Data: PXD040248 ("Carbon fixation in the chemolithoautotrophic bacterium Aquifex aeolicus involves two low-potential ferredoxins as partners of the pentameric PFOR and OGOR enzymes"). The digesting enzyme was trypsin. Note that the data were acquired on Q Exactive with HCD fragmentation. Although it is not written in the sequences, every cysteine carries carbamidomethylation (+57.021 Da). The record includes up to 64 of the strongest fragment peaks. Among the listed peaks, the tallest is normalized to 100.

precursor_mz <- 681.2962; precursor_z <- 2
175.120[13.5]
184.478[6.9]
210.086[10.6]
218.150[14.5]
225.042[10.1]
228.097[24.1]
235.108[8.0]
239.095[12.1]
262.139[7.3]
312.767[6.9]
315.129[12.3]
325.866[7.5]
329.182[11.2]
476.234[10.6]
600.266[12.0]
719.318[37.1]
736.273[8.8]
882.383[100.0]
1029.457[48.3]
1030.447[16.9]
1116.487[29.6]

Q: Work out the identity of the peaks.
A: 218.150 y2, 476.234 y4, 719.318 y6, 882.383 y7, 1029.457 y8, 1116.487 y9, 329.182 y3-18, 600.266 y10-18^2, 228.097 b3-18, 315.129 b4-18, 235.108 SF internal

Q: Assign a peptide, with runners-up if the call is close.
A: GSTSFYNEEEAK [99%]